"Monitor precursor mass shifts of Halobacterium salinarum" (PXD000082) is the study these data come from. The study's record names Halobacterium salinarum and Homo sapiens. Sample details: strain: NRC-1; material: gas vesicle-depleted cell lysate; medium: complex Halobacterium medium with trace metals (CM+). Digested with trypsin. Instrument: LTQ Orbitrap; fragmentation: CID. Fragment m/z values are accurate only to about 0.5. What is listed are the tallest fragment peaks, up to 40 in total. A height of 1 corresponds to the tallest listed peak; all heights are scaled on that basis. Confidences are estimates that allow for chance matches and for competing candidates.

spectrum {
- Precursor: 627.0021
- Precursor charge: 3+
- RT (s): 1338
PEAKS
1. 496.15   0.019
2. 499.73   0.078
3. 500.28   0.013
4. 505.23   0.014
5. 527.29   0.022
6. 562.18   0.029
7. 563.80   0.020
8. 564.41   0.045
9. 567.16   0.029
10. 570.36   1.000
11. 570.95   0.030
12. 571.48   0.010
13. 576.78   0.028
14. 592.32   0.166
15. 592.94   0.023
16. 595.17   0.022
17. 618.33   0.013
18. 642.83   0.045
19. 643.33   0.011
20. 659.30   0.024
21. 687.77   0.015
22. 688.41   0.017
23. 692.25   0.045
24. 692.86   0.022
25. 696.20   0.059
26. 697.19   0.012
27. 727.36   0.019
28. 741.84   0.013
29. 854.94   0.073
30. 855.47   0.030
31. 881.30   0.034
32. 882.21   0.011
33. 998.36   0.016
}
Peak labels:
m/z 562.18: y6
m/z 499.73: y10^2+
m/z 563.80: y11^2+
m/z 592.32: y12^2+
m/z 642.83: y13^2+
m/z 692.25: y14^2+
m/z 854.94: y17^2+
m/z 570.36: y17^3+
m/z 595.17: b6
m/z 696.20: b7
m/z 881.30: b9
m/z 659.30: b13^2+
m/z 697.19: b7 M+1
m/z 882.21: b9 M+1
Candidate: AVPEVVTGKPPEIGGTDGR
Probability correct: 99%
Molecular formula: C81H135N23O28
Calculated monoisotopic mass: 1877.9847 Da
Bonds covered: 7 of 18
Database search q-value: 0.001
Taxon: Halobacterium salinarum
Order not shown by the fragments: A1-V2, P3-V5, P10-I13, G14-R19